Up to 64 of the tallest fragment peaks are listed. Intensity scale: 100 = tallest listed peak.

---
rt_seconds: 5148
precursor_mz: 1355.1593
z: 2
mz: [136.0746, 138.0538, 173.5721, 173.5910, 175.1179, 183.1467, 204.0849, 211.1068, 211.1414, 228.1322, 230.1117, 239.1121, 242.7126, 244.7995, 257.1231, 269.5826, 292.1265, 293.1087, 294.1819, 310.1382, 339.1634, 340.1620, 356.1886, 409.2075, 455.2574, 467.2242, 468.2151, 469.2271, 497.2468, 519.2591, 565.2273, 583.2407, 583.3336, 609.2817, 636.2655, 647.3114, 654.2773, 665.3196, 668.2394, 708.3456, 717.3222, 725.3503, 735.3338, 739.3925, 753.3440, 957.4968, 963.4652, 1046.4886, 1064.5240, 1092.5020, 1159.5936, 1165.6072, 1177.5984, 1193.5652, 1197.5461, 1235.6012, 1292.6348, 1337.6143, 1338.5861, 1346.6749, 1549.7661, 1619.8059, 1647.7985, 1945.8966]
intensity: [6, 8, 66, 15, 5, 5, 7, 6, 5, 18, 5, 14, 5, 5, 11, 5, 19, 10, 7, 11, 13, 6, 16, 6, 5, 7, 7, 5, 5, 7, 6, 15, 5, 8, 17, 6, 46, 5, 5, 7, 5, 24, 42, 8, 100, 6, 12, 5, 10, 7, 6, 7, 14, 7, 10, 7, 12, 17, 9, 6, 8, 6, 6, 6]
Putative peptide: THTQDAVPLTLGQEFSGYVQQVQY, 0.99
Modified residues: none; Mass error: -1.5 ppm; Explained intensity: 58%; Protein's organism: Mus musculus; Measured neutral mass: 2708.304 Da; Stretches of unproven order: T1-H2, P8-L9, G12-Y18, Q23-Y24
Annotation: [(310.1382, "y2"), (409.2075, "y3"), (665.3196, "y5"), (239.1121, "b2"), (340.1620, "b3"), (468.2151, "b4"), (583.2407, "b5"), (654.2773, "b6"), (753.3440, "b7"), (963.4652, "b9"), (1064.5240, "b10"), (1177.5984, "b11"), (1945.8966, "b18"), (292.1265, "y2-H2O"), (293.1087, "y2-NH3"), (565.2273, "b5-H2O"), (636.2655, "b6-H2O"), (735.3338, "b7-H2O"), (1159.5936, "b11-H2O"), (725.3503, "a7"), (183.1467, "PL-CO internal"), (211.1414, "PL internal"), (228.1322, "VQ internal"), (230.1117, "TQ internal"), (257.1231, "QQ internal"), (356.1886, "VQQ internal"), (455.2574, "VQQV internal"), (136.0746, "immonium Y")]

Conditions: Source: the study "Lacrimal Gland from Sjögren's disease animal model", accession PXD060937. Taxonomy: Mus musculus. Lacrimal glands lysed in 8 M urea buffer, sonicated; 200 µg protein digested with trypsin/Lys-C on S-Trap; nanoLC (C18, 120 min gradient) on Orbitrap Fusion, DDA top-20 HCD, label-free quantitation. Protease for the digest: trypsin. Fragment spectra were generated by HCD and measured on Orbitrap Fusion ETD.